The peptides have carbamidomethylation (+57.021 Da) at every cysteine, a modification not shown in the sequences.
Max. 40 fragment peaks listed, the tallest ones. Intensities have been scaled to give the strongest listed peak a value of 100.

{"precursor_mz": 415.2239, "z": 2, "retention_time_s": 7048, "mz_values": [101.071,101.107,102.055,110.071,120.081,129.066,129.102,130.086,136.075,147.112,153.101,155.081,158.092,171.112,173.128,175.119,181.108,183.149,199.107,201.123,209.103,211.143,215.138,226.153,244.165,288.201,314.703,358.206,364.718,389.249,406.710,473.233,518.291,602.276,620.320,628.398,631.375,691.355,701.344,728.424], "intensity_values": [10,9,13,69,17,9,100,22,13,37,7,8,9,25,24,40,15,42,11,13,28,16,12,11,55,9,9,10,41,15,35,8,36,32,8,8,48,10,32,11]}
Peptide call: KVEDNPK (prob. 99%)
Calculated mass: 828.4341 Da; Error: -1.1 ppm; Matched intensity: 41%; Bonds covered: 6 of 6; Precursor neutral mass: 828.433 Da; Residues whose order the peaks leave open: none
Assigned peaks: 101.107 -> a_1; 102.055 -> immonium E; 129.102 -> y_1-H2O; 130.086 -> y_1-NH3; 147.112 -> y_1; 211.143 -> b_2-NH3; 226.153 -> y_2-H2O; 244.165 -> y_2; 358.206 -> y_3; 406.710 -> p-NH3++; 473.233 -> y_4; 602.276 -> y_5; 701.344 -> y_6

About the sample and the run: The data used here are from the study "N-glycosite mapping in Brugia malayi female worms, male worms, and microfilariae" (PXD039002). organism=Brugia malayi. Sample conditions: material: whole worms; time: adult male; treatment: PNGase F deglycosylation in 18O water; extract: total tryptic peptides (no enrichment). enzyme=trypsin. Acquisition instrument: Q Exactive.